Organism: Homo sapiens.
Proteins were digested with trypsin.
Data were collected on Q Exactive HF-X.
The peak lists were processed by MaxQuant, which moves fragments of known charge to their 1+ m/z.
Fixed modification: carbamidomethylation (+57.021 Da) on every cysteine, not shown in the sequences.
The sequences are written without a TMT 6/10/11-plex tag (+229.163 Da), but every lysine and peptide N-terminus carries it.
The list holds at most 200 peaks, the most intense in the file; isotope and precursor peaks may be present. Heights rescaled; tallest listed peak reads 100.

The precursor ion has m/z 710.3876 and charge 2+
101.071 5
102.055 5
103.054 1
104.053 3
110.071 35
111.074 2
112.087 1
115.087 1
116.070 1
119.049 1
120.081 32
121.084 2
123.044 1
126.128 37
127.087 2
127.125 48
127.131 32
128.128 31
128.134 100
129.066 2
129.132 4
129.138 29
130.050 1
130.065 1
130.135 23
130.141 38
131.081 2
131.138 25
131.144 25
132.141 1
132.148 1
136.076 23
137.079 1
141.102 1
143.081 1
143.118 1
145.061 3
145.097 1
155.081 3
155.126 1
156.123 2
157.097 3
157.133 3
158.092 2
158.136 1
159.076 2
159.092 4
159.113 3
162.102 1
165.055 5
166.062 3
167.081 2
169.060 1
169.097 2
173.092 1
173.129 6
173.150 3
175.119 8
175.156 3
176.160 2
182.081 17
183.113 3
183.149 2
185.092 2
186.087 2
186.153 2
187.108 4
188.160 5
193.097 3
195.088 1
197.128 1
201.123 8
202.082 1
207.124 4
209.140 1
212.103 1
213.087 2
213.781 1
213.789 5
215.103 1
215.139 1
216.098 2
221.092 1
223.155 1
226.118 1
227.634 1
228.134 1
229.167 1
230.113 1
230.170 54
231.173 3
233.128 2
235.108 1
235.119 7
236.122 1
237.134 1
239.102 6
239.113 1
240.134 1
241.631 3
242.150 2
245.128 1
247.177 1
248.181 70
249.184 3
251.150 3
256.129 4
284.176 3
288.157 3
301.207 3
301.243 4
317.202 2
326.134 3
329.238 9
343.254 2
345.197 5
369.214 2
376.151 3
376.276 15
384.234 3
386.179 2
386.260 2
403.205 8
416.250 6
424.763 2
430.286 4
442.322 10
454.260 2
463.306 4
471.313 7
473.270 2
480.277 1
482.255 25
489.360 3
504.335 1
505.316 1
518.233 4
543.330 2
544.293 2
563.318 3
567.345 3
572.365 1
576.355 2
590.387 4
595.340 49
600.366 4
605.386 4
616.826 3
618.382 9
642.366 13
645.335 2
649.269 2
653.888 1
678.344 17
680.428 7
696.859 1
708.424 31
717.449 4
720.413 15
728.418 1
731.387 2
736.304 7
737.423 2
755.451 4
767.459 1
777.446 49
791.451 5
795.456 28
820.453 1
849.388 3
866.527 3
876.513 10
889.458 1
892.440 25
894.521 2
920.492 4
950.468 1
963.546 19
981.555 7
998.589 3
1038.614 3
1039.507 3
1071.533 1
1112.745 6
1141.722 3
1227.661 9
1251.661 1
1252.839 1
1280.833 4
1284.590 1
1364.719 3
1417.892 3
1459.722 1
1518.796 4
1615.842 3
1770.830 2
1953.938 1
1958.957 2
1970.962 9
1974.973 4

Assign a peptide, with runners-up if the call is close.
#1 DHLLSVSLSGY (confidence 0.99)

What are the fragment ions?
110.071: immonium H
111.074: immonium H M+1
126.128: reporter
127.125: reporter
127.131: reporter
128.128: reporter
128.134: reporter
129.132: reporter
129.138: reporter
130.135: reporter
130.141: reporter
131.138: reporter
131.144: reporter
132.141: reporter M+1
132.148: reporter M+1
136.076: immonium Y
137.079: immonium Y M+1
182.081: y1
221.092: y2-H2O
230.170: tag ion
231.173: tag ion M+1
239.102: y2
288.157: SLS internal
317.202: a1
326.134: y3
345.197: b1
454.260: a2
482.255: b2
567.345: a3
595.340: b3
680.428: a4
708.424: b4
767.459: a5
777.446: b5-H2O
795.456: b5
866.527: a6
876.513: b6-H2O
894.521: b6
963.546: b7-H2O
981.555: b7

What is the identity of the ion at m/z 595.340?
m/z 595.340 is assigned as b3, that is, the first 3 residues (DHL), charge 1+.

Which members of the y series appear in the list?
y1, y2 and y3.

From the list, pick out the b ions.
b1, b2, b3, b4, b5, b6 and b7.